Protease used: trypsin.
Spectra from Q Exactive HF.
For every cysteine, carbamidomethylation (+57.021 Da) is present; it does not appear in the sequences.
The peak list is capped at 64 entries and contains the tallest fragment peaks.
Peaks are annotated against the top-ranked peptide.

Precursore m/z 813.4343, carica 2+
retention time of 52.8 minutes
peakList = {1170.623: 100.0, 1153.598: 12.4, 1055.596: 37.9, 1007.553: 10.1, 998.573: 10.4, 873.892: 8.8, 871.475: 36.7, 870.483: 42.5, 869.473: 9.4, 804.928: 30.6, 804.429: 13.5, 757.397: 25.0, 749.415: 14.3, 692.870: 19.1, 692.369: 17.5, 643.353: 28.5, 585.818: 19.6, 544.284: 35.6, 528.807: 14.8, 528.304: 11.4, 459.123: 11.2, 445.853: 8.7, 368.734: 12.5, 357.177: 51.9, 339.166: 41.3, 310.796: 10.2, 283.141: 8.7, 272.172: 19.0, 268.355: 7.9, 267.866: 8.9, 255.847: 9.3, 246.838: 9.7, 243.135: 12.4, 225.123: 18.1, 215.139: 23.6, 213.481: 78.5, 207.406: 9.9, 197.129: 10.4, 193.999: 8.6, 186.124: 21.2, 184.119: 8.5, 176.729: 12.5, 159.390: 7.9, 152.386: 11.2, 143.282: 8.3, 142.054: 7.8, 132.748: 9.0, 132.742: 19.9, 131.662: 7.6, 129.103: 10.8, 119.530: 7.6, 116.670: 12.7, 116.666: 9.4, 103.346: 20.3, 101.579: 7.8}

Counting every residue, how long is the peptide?
Residues: 15.

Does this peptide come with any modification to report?
No, nothing to report.

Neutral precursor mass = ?
It comes to 1624.854 Da, via (m/z − 1.00728) × 2.

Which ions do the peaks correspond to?
m/z 272.172: y2
m/z 544.284: y5
m/z 643.353: y6
m/z 757.397: y7
m/z 870.483: y8
m/z 998.573: y9
m/z 1170.623: y11
m/z 585.818: y11++
m/z 692.369: y13++
m/z 243.135: b2
m/z 357.177: b3
m/z 869.473: b8
m/z 1153.598: y11-NH3
m/z 225.123: b2-H2O
m/z 339.166: b3-H2O
m/z 215.139: a2
m/z 804.429: p-H2O++
m/z 804.928: p-NH3++
m/z 692.870: y13++ 13C

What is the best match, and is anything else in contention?
ELNVGDKLNVGTNPR
P(correct): 0.85
Other contenders: ELNVDGKLNVGTNPR (0.10)
Two adjacent residues could be the other way round.

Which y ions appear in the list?
y2, y5, y6, y7, y8, y9, y11 and y13.

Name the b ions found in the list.
b2, b3 and b8.

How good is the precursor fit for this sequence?
Referenced to the computed m/z of 813.4339, the error is +0.5 ppm.